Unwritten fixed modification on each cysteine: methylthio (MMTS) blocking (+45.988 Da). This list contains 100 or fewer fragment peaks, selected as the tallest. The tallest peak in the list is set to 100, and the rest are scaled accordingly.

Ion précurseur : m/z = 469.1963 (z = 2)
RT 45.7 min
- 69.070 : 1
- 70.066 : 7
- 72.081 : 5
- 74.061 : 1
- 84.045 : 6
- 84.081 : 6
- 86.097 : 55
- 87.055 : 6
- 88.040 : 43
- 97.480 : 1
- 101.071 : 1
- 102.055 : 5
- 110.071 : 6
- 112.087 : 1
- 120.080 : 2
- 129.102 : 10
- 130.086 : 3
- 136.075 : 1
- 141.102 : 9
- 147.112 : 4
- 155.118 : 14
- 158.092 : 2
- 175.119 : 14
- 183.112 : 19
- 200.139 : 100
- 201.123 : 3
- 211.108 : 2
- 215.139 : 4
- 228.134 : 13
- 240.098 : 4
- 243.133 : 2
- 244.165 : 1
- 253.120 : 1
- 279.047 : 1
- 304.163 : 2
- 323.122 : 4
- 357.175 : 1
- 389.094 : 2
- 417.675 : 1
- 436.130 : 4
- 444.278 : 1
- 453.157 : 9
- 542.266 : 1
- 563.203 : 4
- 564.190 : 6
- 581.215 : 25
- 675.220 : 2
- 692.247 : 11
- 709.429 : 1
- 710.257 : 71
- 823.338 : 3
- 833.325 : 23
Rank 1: NIEQCER - 0.99
Modified residues: only the fixed ones
Elemental formula: C35H60N12O14S2
Monoisotopic mass: 936.3793 Da
Precursor mass error: -1.4 ppm
Explained intensity: 66%
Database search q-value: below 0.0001
Protein: ER-derived vesicles protein ERV46 (ERV46, P39727)
Residues: 185-191
Species: Saccharomyces cerevisiae
Observed mass: 936.378 Da
Residues the ladder does not order: none
Marked peaks:
84.045 immonium E-H2O
86.097 immonium L/I
87.055 a1
101.071 immonium Q
102.055 immonium E
112.087 immonium R-NH3
158.092 y1-NH3
175.119 y1
200.139 a2
211.108 b2-NH3
215.139 internal IE-CO
228.134 b2
243.133 internal IE
279.047 internal CE
304.163 y2
357.175 b3
436.130 y3-NH3
453.157 y3
563.203 y4-H2O
564.190 y4-NH3
581.215 y4
692.247 y5-H2O
710.257 y5
823.338 y6

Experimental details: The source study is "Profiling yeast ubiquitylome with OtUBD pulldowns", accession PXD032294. Organism of origin: Saccharomyces cerevisiae. The sample: material: whole cell lysate, affinity pulldown eluate; medium: YPD; time: mid-exponential phase. Digest: trypsin. The spectra were recorded on Q Exactive.